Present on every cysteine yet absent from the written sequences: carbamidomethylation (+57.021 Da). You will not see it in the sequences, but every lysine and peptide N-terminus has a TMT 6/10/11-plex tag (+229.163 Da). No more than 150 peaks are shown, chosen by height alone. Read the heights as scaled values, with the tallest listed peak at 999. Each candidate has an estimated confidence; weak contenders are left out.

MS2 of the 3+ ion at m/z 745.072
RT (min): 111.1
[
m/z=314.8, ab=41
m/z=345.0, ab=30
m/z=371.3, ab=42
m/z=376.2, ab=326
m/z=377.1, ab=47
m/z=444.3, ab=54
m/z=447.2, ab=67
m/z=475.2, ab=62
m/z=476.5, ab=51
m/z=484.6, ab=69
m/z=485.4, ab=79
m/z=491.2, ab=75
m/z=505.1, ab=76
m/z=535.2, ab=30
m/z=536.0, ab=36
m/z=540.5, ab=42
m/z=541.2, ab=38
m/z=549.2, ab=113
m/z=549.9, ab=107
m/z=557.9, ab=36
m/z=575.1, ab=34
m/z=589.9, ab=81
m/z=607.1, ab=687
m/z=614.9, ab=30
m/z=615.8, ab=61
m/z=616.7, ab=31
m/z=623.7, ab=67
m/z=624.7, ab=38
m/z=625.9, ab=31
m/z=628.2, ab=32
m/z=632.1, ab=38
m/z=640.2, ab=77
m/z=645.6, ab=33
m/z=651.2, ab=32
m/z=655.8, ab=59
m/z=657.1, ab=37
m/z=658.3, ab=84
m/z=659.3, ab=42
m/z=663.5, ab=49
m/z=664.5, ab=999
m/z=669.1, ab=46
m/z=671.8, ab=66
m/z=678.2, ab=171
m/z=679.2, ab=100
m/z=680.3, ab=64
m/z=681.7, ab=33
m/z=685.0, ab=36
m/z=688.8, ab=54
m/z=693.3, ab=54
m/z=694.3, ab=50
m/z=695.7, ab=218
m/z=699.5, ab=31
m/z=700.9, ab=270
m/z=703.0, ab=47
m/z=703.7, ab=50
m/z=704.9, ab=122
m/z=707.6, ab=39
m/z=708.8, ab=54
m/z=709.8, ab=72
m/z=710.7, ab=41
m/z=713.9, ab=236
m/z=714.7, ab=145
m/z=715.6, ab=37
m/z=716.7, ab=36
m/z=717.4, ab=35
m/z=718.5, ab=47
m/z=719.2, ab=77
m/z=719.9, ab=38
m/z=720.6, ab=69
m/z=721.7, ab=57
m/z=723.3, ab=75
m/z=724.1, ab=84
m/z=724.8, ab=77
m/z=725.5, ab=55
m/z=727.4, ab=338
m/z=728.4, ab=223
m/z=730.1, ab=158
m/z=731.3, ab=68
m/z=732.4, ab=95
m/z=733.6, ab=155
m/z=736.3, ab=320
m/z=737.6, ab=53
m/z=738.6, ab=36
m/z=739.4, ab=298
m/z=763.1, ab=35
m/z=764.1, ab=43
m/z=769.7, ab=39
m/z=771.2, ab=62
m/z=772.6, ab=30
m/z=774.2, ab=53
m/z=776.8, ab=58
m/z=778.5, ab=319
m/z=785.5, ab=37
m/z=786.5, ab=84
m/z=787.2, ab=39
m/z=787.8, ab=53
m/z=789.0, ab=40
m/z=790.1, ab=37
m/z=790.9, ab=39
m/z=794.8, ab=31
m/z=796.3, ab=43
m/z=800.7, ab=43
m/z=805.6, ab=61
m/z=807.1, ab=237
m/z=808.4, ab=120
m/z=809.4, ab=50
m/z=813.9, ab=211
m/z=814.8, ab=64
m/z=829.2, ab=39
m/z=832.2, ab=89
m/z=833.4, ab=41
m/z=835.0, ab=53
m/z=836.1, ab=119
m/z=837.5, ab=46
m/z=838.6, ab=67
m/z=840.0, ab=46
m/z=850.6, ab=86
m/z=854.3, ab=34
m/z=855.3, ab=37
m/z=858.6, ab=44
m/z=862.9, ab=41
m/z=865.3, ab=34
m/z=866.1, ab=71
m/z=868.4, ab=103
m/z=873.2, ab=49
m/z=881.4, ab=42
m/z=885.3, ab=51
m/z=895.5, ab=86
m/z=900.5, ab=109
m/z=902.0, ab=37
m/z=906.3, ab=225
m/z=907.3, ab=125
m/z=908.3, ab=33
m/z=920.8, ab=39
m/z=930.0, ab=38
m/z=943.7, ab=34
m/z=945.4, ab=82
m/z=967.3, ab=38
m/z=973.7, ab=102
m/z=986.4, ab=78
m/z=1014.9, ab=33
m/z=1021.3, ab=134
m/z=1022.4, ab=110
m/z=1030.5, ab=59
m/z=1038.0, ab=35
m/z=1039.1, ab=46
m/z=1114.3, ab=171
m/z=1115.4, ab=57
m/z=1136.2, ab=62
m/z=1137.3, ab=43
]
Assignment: RLEIINEDDVEAYVGLR (99%)
Mods: only the fixed ones; Calculated mass: 2232.1953 Da; Share of listed intensity explained: 32%; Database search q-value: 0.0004; Neutral mass: 2232.194 Da; Residues the ladder does not order: R1-E3, N6-E7, L16-R17
Peak labels: 345.0 -> y3 | 549.2 -> b7^2 | 607.1 -> y5 | 628.2 -> b3 | 664.5 -> b9^2 | 678.2 -> y6 | 679.2 -> y6+i | 704.9 -> b10-H2O^2 | 713.9 -> b10^2 | 778.5 -> b11^2 | 807.1 -> y7 | 813.9 -> b12^2 | 854.3 -> b5 | 895.5 -> b13^2 | 906.3 -> y8 | 907.3 -> y8+i | 945.4 -> b14^2 | 973.7 -> b15^2 | 1021.3 -> y9 | 1022.4 -> y9+i

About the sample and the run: Species: Mus musculus. Proteolysis: trypsin. Acquired with CID fragmentation. Fragments were measured at unit resolution, so match them within 0.5 m/z.